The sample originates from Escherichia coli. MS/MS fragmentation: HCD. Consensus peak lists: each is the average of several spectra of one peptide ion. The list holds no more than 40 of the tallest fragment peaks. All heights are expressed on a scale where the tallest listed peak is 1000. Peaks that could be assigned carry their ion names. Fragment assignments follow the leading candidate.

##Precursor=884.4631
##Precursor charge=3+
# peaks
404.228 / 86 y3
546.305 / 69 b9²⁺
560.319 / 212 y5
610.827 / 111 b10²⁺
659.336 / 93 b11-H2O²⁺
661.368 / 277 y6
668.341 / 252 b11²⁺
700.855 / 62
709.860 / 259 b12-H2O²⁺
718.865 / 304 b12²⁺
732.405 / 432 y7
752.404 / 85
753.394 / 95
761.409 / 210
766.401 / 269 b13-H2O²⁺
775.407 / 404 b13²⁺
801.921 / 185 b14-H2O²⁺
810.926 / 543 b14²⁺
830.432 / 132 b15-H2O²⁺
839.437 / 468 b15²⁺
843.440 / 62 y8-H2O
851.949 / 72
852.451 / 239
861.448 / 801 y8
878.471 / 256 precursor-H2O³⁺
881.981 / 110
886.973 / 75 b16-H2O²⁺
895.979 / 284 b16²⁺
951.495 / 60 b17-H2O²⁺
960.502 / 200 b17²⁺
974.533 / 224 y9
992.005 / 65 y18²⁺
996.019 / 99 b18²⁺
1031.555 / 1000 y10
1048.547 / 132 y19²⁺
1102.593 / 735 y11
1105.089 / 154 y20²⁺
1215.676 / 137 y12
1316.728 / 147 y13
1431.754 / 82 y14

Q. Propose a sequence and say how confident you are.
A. EANKIIREHEDTLAGIEATGVTQR 99%

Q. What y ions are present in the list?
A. y3, y5, y6, y7, y8, y9, y10, y11, y12, y13, y14, y18, y19 and y20.